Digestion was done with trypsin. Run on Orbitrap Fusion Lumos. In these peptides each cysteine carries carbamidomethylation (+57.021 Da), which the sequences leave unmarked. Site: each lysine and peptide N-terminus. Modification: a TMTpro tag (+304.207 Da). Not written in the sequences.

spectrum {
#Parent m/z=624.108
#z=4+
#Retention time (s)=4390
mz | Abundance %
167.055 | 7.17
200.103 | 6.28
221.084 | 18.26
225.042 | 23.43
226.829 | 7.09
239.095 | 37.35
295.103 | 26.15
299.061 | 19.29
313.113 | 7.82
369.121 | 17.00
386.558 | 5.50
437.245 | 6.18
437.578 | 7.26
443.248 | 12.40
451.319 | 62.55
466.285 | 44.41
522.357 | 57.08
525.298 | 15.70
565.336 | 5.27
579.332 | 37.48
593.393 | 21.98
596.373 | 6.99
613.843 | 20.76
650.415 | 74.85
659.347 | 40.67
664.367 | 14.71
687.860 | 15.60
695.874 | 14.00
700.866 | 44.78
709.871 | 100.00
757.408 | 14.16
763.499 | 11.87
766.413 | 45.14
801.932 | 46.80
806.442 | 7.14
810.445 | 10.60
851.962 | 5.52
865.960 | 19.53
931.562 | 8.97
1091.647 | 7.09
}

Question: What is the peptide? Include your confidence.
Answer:
1. LRGSVNPECTLAQLGAAK (99%)

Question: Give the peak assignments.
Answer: 200.10: internal-AQ; 451.32: y1; 466.29: b6++; 522.36: y2; 579.33: b8++; 593.39: y3; 650.42: y4; 659.35: b9++; 700.87: b10-H2O++; 709.87: b10++; 757.41: b11-H2O++; 763.50: y5; 766.41: b11++; 801.93: b12++; 865.96: b13++; 931.56: b6

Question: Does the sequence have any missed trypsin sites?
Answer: Yes: after R2 (1 in all).